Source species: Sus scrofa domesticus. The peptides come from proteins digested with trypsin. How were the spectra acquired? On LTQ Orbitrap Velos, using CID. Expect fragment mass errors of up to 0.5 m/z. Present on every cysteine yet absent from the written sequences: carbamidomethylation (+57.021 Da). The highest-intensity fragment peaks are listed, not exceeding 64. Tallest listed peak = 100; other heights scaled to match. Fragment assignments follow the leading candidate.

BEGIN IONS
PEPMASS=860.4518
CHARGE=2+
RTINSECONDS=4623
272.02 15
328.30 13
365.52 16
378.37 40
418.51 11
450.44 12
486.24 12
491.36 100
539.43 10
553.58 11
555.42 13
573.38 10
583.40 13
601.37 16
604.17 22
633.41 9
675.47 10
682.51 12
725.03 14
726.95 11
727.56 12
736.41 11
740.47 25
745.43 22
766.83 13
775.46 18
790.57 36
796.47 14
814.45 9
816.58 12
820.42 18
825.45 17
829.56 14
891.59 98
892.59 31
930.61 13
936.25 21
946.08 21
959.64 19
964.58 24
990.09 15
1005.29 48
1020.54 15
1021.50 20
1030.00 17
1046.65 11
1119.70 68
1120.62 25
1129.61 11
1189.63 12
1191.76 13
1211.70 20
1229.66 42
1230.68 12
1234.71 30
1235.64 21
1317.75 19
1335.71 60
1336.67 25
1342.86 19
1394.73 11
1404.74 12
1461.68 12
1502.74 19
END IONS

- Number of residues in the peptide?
  Residues: 16.

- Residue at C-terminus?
  K, that is, lysine.

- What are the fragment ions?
    378.37 y3+
  491.36 y4+
  573.38 a6+
  583.40 b6-H2O+
  601.37 b6+
  675.47 y6+
  725.03 y13++
  790.57 y7+
  829.56 b8+
  891.59 y8+
  892.59 y8+ 13C
  930.61 b9+
  1119.70 y10+
  1120.62 y10+ 13C
  1211.70 b12-H2O+
  1229.66 b12+
  1230.68 b12+ 13C
  1234.71 y11+
  1235.64 y11+ 13C
  1317.75 y12-H2O+
  1335.71 y12+
  1336.67 y12+ 13C
  1342.86 b13+
  1502.74 b14+

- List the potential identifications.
  SALITDDLTDAIICAK
How sure: 90%

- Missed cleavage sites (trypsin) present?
  No missed sites.